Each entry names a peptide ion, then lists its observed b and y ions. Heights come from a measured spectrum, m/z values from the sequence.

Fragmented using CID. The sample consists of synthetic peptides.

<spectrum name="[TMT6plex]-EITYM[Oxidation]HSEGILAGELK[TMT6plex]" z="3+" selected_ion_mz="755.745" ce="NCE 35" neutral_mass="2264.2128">
<mz>359.2128 376.2757 430.2762 472.2969 489.3598 510.7547 554.2708 573.3445 618.4024 623.3662 647.3028 675.4238 691.8957 703.8448 736.4079 760.3868 765.4134 795.9054 824.4161 846.9451 859.5450 883.4433 888.9374 945.4794 954.0109 972.6291 1020.5022 1029.6505 1158.6931</mz>
<intensity>3 33 3 1 28 10 18 3 33 9 61 82 7 100 15 24 4 93 22 1 46 10 43 45 4 6 12 13 6</intensity>
<label>"b1" "y1" "y6 2+" "b2" "y2" "b6 2+" "b7 2+" "b3" "y3" "y10 2+" "b9 2+" "y4" "y11 2+" "b10 2+" "b4" "b11 2+" "y12 2+" "b12 2+" "b13 2+" "y13 2+" "y6" "b5" "b14 2+" "b15 2+" "y15 2+" "y7" "b6" "y8" "y9"</label>
</spectrum>

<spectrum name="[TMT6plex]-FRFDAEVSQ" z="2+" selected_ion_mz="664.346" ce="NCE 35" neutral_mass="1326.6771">
<mz>234.1084 333.1768 377.2386 398.2212 433.7397 462.2195 476.2302 498.2610 533.2566 547.7952 591.3113 648.2835 680.4081 795.4351 866.4722 951.4531 995.5148 1094.5833 1181.6152</mz>
<intensity>20 4 4 75 9 2 3 100 30 80 90 15 1 37 5 4 35 40 20</intensity>
<label>"y2" "y3" "b1" "b4 2+" "b5 2+" "y4" "y8 2+" "b6 2+" "y5" "b7 2+" "b8 2+" "y6" "b3" "b4" "b5" "y8" "b6" "b7" "b8"</label>
</spectrum>

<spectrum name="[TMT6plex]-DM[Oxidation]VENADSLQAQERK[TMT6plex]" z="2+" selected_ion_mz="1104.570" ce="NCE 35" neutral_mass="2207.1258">
<mz>532.3768 744.9020 860.5151 932.4752 1020.4506 1188.6898 1303.7168 1488.7968</mz>
<intensity>15 8 8 23 46 100 8 15</intensity>
<label>"y2" "y11 2+" "y5" "y14 2+" "b7" "y8" "y9" "y11"</label>
</spectrum>